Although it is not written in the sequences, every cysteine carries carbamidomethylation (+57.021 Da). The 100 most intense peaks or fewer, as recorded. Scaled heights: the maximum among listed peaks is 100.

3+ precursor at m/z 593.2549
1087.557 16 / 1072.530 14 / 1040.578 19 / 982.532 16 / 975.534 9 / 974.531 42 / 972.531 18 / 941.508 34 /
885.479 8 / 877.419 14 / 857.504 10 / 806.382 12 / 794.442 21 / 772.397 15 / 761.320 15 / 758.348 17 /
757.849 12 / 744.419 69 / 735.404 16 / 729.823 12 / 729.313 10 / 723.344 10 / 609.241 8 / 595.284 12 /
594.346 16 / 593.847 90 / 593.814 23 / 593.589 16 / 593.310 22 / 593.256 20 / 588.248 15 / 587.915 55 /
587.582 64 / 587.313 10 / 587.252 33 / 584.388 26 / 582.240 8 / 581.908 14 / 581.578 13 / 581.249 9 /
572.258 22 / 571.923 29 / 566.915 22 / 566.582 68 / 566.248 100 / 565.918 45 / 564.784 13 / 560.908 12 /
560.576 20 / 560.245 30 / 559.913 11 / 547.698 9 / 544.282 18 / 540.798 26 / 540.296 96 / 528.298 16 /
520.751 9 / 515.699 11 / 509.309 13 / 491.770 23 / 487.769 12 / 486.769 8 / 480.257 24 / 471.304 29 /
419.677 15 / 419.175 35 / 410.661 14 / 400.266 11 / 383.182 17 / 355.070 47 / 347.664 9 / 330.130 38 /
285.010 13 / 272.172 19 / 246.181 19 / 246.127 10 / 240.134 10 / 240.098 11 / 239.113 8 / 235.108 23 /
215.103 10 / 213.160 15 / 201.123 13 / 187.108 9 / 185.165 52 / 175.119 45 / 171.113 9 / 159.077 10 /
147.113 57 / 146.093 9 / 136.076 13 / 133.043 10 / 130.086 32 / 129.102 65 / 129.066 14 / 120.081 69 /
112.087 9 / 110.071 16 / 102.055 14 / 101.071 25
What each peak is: 175.119 y1 +R, 480.257 y4 +SFA, 595.284 y5 +D, 723.344 y6 +Q, 547.698 y9²⁺ +D(ca)AM(ox), 761.320 y13²⁺, 806.382 y7-CH4SO, 877.419 y8-CH4SO, 515.699 y9-CH4SO²⁺, 239.113 b2-H2O, 240.098 b2-NH3, 101.071 a1, 571.923 precursor-CH4SO³⁺, 587.252 precursor-H2O³⁺, 587.582 precursor-NH3³⁺, 593.256 precursor³⁺, 112.087 imm R-NH3, 120.081 imm F, 572.258 precursor-CH4SO³⁺ 13C, 587.915 precursor-NH3³⁺ 13C, 588.248 precursor-NH3³⁺ 13C2, 593.589 precursor³⁺ 13C
Peptide matches:
  QQSQVLDAM(ox)QDSFAR with a calcium ion in place of two protons (+37.947 Da) (unlocalised) - 40%

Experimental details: The analysed material came from Mus musculus. The sample: material: blood plasma. Enzyme: trypsin. The data were collected using HCD fragmentation.